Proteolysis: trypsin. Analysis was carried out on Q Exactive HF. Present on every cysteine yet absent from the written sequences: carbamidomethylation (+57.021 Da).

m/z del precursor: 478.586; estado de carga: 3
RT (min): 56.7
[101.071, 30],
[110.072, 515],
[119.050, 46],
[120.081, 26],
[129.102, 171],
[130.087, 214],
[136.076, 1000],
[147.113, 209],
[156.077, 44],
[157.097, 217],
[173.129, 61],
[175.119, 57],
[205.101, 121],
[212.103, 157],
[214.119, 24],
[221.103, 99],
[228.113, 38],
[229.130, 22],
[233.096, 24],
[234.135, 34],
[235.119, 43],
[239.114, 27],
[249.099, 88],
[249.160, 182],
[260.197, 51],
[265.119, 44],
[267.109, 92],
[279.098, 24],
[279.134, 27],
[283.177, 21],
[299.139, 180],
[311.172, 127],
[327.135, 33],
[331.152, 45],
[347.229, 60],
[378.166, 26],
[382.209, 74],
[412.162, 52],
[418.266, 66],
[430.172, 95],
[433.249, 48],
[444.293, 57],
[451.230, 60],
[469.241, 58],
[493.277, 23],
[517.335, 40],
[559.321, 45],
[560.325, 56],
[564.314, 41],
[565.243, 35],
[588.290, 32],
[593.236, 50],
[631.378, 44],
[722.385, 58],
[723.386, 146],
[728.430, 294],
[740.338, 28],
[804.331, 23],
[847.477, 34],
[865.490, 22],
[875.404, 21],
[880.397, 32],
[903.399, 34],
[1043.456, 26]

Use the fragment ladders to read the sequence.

The uncharged mass of the precursor at m/z 478.586 (3+) is 1432.736 Da.

For the y series, read from the C-terminus and start from water plus a proton (19.018):
y1 147.113: +128.095 = K
y2 260.197: +113.084 = L/I
y3 347.229: +87.032 = S
y4 418.266: +71.037 = A
y5 517.335: +99.069 = V
y6 631.378: +114.043 = N
y7 728.430: +97.052 = P
y8 865.490: +137.060 = H
The last y ion falls 568.25 short of MH+, which corresponds to residues left unassigned

These steps get as far as [568.25]HPNVASLK, leaving the gaps open. Any L could be I.

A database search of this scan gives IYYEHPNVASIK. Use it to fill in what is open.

568.25 = IYYE (calculated 568.253)
The peptide's calculated mass is 1432.735 Da.

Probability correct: 0.99
Matched peaks: immonium H at 110.072, y1-H2O at 129.102, y1-NH3 at 130.087, immonium Y at 136.076, y1 at 147.113, PN internal at 212.103, NV internal at 214.119, HP internal at 235.119, EH-CO internal at 239.114, EH-H2O internal at 249.099, a2 at 249.160, y2 at 260.197, EH internal at 267.109, YY-CO internal at 299.139, PNV internal at 311.172, YY internal at 327.135, y3 at 347.229, PNVA internal at 382.209, YEH-H2O internal at 412.162, y4 at 418.266, YEH internal at 430.172, y8++ at 433.249, PNVAS internal at 469.241, y5 at 517.335, YYEH internal at 593.236, y6 at 631.378, y7 at 728.430, y8-H2O at 847.477, y8 at 865.490